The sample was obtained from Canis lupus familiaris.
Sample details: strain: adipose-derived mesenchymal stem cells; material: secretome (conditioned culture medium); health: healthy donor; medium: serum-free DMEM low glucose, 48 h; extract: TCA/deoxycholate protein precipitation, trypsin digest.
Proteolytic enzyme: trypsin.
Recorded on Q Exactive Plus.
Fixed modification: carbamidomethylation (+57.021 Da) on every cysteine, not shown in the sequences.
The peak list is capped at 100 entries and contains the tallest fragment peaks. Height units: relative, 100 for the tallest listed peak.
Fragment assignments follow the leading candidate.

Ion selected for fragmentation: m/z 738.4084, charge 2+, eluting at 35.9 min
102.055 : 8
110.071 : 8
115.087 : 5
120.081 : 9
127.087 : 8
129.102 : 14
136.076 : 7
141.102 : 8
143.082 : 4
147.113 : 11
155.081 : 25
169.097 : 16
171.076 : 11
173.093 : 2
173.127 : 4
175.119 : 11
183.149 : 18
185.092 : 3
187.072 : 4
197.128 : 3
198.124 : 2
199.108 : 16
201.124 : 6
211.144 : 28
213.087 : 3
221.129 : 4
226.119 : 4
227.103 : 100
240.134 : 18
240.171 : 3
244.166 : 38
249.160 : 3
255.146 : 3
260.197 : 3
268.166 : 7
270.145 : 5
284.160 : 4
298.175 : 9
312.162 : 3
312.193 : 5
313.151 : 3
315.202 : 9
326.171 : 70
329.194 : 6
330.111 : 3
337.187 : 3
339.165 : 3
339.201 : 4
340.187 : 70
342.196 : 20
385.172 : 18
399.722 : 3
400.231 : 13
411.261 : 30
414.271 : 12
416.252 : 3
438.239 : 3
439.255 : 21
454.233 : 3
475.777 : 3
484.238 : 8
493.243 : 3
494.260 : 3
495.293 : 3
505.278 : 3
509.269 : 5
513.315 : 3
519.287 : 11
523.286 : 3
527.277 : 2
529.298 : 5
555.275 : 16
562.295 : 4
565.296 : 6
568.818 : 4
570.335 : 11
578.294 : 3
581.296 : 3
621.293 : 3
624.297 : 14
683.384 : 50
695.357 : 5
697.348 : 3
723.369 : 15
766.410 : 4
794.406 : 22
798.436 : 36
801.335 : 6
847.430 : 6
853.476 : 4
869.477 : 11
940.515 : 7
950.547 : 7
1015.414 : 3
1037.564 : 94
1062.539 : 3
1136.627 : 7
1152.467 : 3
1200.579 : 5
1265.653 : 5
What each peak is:
- imm. E, 102.055
- internal AA-CO, 115.087
- y1-H2O, 129.102
- internal PA-CO, 141.102
- internal AA, 143.082
- y1, 147.113
- internal TA-H2O, 155.081
- internal PA, 169.097
- internal TA, 173.093
- a2, 183.149
- internal AD, 187.072
- internal VP, 197.128
- internal PT, 199.108
- b2, 211.144
- internal PE, 227.103
- internal PAA, 240.134
- y2, 244.166
- internal VPA, 268.166
- internal APT, 270.145
- y3-NH3, 298.175
- a3, 312.193
- y3, 315.202
- internal PEV, 326.171
- internal PAAP, 337.187
- internal VPAA, 339.201
- b3, 340.187
- internal PTAD, 385.172
- y8++, 399.722
- a4, 411.261
- y4, 414.271
- b4, 439.255
- internal PTADV, 484.238
- internal PEVPA, 494.260
- internal PAAPTA, 509.269
- y11++, 519.287
- y5, 529.298
- internal PTADVA, 555.275
- internal PEVPAA, 565.296
- y12++, 568.818
- y8, 798.436
- y9, 869.477
- y10, 940.515
- y11, 1037.564
- b11, 1062.539
- y12, 1136.627
Hits:
  IPEVPAAPTADVAPK (confidence 0.99)
Modifications: none
Molecular formula: C67H110N16O21
Mass error: -0.6 ppm
Intensity explained: 70%
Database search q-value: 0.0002
Observed mass: 1474.802 Da
Order not shown by the fragments: I1-P2, P8-A10